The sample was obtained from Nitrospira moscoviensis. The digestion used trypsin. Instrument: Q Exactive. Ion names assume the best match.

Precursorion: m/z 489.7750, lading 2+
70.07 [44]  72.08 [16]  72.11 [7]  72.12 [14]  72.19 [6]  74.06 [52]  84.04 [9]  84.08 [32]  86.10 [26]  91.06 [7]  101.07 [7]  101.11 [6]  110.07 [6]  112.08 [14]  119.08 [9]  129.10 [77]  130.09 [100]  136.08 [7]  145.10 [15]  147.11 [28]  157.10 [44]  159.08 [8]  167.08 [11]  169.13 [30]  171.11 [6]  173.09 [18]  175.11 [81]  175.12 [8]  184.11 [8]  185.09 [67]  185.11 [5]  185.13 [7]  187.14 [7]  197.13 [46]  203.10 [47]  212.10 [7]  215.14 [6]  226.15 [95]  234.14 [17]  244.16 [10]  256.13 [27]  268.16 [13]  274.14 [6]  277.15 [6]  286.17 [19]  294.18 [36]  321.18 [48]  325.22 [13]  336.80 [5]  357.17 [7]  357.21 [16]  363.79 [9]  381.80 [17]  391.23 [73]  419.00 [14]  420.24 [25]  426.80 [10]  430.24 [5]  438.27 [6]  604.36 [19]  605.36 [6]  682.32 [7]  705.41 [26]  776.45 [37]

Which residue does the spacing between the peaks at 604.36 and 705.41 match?
Spacing 101.05 -> threonine (T), residue mass 101.05.

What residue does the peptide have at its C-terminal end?
Residue: lysine (K).

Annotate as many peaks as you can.
- 147.11: y1 +K
- 234.14: y2 +S
- 321.18: y3 +S
- 420.24: y4 +V
- 604.36: y6 +IA
- 705.41: y7 +T
- 776.45: y8 +A
- 203.10: b2 +TT
- 274.14: b3 +A
- 129.10: y1-H2O
- 130.09: y1-NH3
- 430.24: y9-H2O(2+)
- 185.09: b2-H2O
- 256.13: b3-H2O
- 357.17: b4-H2O
- 74.06: a1
- 175.11: a2
- 145.10: int TA-CO
- 171.11: int AV
- 173.09: int TA
- 185.13: int IA
- 187.14: int TI-CO
- 197.13: int TI-H2O
- 215.14: int TI
- 268.16: int ATI-H2O
- 286.17: int ATI
- 357.21: int ATIA
- 72.08: imm. V
- 84.08: imm. K-NH3
- 86.10: imm. L/I
- 101.11: imm. K

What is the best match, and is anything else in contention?
TTATIAVSSK
Match probability: 99%
Next best: none found

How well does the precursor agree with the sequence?
From the calculated m/z, 489.7769, an error of -4.0 ppm follows.

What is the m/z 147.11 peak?
The peak at m/z 147.11 is the ion y1, which here means the last residue (K), charge 1+.

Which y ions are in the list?
y1, y2, y3, y4, y6, y7 and y8.

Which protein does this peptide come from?
Peptidyl-prolyl cis-trans isomerase (ppiB, A0A0K2GAE0), residues 8 to 17.